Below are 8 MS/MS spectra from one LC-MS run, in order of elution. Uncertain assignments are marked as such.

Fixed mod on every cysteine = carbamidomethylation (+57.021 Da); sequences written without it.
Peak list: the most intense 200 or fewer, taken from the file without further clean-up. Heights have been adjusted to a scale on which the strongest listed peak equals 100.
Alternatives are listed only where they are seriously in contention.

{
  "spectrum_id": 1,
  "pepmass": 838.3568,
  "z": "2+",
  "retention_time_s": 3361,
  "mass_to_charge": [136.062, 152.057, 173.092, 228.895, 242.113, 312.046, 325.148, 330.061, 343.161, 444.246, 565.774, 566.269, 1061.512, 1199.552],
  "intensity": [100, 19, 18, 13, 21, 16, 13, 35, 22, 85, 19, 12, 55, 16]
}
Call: ATSTSS[Phospho]PSSSTSAPAEK
Confidence in the match: 55%
Runners-up: ATS[Phospho]TSSPSSSTSAPAEK (confidence 30%)
Ion assignments (best match): b2 at 173.092; b3-H2O at 242.113; b4-H2O at 343.161; y4 at 444.246; y12-H3PO4^2 at 565.774; y11 at 1061.512

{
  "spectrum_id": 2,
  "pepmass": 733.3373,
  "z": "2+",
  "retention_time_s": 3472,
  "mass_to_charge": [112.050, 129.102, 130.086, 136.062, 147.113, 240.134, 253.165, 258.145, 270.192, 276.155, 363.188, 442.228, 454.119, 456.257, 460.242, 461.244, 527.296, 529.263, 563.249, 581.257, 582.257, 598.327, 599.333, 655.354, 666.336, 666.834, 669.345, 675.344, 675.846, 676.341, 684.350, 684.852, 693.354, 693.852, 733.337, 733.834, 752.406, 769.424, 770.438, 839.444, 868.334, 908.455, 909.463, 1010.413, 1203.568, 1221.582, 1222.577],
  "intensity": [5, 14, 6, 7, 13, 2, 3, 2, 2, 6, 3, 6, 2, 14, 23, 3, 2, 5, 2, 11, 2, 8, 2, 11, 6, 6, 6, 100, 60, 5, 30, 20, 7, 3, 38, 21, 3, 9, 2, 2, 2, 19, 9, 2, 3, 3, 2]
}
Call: IRADAAGPSS[Phospho]PSEK
Confidence in the match: 99%
Ion assignments: y1-H2O at 129.102; y1-NH3 at 130.086; y1 at 147.113; b2-NH3 at 253.165; y2-H2O at 258.145; b2 at 270.192; y2 at 276.155; y3 at 363.188; y4-H2O at 442.228; b4 at 456.257; y4 at 460.242; y4 13C at 461.244; b5 at 527.296; y5-H3PO4 at 529.263; b6 at 598.327; b6 13C at 599.333; b7 at 655.354; p-H3PO4^2 at 684.350; p-H3PO4^2 13C at 684.852; p^2 at 733.337; p^2 13C at 733.834; b8 at 752.406; b9 at 839.444; y8 at 868.334; b10-H3PO4 at 908.455; b10-H3PO4 13C at 909.463; y10 at 1010.413; b13-H3PO4 at 1221.582; b13-H3PO4 13C at 1222.577

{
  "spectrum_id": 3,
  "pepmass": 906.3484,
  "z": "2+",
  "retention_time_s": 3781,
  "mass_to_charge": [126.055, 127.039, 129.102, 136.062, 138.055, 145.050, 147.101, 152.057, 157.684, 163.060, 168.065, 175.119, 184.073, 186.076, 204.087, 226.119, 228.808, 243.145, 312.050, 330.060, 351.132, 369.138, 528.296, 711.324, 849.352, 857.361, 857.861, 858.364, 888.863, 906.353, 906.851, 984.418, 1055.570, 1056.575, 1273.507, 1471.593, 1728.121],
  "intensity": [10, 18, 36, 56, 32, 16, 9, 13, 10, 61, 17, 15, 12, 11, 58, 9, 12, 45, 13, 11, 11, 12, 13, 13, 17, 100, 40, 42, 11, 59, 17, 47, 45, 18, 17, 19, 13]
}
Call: KNS[Phospho]ESSDGSETQFCR
Confidence in the match: 85%
Ion assignments: y1 at 175.119; b2-NH3 at 226.119; b2 at 243.145; y5 at 711.324; p-H3PO4^2 at 857.361; p-H3PO4^2 13C at 857.861; p-H3PO4^2 13C2 at 858.364; p^2 at 906.353; p^2 13C at 906.851; y8 at 984.418; y11 at 1273.507

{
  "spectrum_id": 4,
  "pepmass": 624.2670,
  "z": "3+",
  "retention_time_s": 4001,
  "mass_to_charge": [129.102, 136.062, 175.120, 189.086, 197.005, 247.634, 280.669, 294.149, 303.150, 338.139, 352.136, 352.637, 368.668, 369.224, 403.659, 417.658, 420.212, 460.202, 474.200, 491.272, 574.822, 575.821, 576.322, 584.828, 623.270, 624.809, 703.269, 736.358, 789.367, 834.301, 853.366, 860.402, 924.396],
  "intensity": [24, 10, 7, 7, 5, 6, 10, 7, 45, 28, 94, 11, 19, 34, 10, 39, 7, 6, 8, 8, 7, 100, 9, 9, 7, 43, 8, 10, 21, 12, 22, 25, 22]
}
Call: RGS[Phospho]HGQMIATEAEEM[Oxidation]K
Confidence in the match: 90%
Ion assignments: y1-H2O at 129.102; y2 at 294.149; b6-H3PO4^2 at 303.150; b6^2 at 352.136; b6^2 13C at 352.637; b7-H3PO4^2 at 368.668; b7^2 at 417.658; b4-H3PO4 at 420.212; b8^2 at 474.200; b6 at 703.269; y7-CH4SO at 789.367; b7 at 834.301; y7 at 853.366; y8-CH4SO at 860.402; y8 at 924.396

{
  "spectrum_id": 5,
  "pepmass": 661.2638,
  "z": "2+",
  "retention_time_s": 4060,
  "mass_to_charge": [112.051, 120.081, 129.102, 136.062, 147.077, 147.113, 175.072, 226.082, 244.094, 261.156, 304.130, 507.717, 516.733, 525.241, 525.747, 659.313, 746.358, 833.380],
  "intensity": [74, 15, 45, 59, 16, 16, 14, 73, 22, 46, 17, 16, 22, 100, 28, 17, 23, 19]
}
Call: SSS[Phospho]FSSFNHNK
Confidence in the match: 95%
Ion assignments: F immonium at 120.081; y1-H2O at 129.102; a2 at 147.077; y1 at 147.113; b2 at 175.072; b3-H3PO4 at 244.094; y2 at 261.156; y9-H3PO4^2 at 525.241; y9-H3PO4^2 13C at 525.747; y6 at 746.358; y7 at 833.380

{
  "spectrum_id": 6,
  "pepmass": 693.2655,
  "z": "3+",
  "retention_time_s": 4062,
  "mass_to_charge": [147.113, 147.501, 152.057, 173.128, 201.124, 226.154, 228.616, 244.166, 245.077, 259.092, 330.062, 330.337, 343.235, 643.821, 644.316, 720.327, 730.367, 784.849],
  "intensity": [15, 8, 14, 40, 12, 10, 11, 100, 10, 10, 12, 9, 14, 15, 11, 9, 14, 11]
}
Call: KQYDS[Phospho]DGDDDEEEEVPK
Confidence in the match: 65%
Runners-up: KQY[Phospho]DSDGDDDEEEEVPK (confidence 25%)
Ion assignments (best match): y1 at 147.113; y2-H2O at 226.154; y2 at 244.166; int DE at 245.077; int EE at 259.092; y3 at 343.235; y6 at 730.367

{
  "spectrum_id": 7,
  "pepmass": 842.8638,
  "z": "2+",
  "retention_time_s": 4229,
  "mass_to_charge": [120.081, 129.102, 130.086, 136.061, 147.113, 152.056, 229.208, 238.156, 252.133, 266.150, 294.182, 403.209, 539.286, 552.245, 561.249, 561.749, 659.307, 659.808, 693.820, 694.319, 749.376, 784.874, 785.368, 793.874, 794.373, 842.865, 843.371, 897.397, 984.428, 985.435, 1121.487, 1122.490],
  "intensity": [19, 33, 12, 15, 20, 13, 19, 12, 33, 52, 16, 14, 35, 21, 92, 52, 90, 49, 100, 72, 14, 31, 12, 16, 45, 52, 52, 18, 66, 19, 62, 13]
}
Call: ISS[Phospho]PVHSDAGDASSFK
Confidence in the match: 98%
Ion assignments: F immonium at 120.081; y1-H2O at 129.102; y1-NH3 at 130.086; y1 at 147.113; y2 at 294.182; y5 at 539.286; y11-H2O^2 at 552.245; y11^2 at 561.249; y11^2 13C at 561.749; y13^2 at 659.307; y13^2 13C at 659.808; y14-H3PO4^2 at 693.820; y14-H3PO4^2 13C at 694.319; p-H3PO4^2 at 793.874; p^2 at 842.865; p^2 13C at 843.371; y9 at 897.397; y10 at 984.428; y10 13C at 985.435; y11 at 1121.487; y11 13C at 1122.490

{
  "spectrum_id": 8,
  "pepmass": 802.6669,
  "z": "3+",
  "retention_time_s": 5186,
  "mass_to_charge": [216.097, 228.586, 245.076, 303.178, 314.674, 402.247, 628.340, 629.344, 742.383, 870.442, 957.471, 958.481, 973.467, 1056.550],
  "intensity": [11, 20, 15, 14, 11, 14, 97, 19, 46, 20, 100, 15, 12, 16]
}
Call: S[Phospho]TS[Phospho]AASGAIEDEAVSQNPEVQR
Confidence in the match: 20%
Runners-up: S[Phospho]TSAAS[Phospho]GAIEDEAVSQNPEVQR (confidence 20%); STS[Phospho]AAS[Phospho]GAIEDEAVSQNPEVQR (confidence 15%); ST[Phospho]SAAS[Phospho]GAIEDEAVSQNPEVQR (confidence 10%)
Ion assignments (best match): int SQ at 216.097; int ED at 245.076; y2 at 303.178; y5^2 at 314.674; y3 at 402.247; y5 at 628.340; y5 13C at 629.344; y6 at 742.383; y7 at 870.442; y8 at 957.471; y8 13C at 958.481; y9 at 1056.550

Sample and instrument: The sample was prepared from Caenorhabditis elegans. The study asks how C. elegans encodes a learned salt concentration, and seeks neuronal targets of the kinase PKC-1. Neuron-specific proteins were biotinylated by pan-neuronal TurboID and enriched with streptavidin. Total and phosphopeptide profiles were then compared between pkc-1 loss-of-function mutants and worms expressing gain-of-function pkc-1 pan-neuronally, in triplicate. Sample details: material: whole animals, neuronal proteins labelled by TurboID; genotype: pkc-1(nj3) loss of function; pan-neuronal TurboID; time: young adult; extract: streptavidin-enriched proteins, phosphopeptides. The proteins had been digested by trypsin. Instrument = Q Exactive HF; fragmentation = HCD.